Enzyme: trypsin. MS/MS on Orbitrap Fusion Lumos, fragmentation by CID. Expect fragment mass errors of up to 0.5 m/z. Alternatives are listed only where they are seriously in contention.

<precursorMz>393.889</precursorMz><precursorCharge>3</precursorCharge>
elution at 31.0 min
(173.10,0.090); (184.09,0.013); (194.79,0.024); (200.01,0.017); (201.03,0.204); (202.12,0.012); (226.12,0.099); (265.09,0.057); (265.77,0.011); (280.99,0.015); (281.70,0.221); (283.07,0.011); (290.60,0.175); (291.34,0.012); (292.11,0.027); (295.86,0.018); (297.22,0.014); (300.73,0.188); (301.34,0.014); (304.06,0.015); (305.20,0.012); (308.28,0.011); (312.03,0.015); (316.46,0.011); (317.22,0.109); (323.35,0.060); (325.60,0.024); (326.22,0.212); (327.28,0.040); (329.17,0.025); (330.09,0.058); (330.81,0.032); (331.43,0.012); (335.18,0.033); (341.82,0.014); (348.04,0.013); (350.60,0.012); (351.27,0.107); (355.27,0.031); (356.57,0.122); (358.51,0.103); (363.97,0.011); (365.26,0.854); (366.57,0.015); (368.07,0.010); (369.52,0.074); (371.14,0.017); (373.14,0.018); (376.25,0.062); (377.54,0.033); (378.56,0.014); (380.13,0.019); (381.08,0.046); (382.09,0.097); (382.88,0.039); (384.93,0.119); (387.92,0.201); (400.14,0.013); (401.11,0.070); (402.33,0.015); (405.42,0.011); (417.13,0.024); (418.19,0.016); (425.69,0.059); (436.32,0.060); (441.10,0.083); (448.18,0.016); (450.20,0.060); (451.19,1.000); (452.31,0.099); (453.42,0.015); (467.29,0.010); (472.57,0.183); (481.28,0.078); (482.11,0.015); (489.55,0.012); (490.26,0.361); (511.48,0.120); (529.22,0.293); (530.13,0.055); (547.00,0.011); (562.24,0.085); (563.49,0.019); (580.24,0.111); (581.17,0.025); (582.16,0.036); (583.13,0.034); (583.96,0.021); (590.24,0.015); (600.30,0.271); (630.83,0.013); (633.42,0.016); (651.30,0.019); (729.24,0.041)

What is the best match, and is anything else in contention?
1. SLEAQAEK(tmtpro) (confident)

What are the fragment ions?
451.19 [y(1)], 365.26 [b(7)++], 490.26 [y(6)++], 529.22 [b(5)], 600.30 [b(6)], 326.22 [y(3)++], 201.03 [b(2) or b(4)++], 387.92 [precursor-H2O+++], 300.73 [b(6)++], 290.60 [y(2)++], 580.24 [y(2)], 226.12 [y(1)++], 452.31 [y(1) 13C], 173.10 [a(2)], 562.24 [y(2)-H2O], 401.11 [b(4)], 425.69 [y(5)++], 330.09 [b(3)], 265.09 [b(5)++], 530.13 [b(5) 13C], 729.24 [b(7)], 581.17 [y(2) 13C]

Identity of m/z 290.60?
m/z 290.60 is y(2)++: the last 2 residues (EK), charge 2+.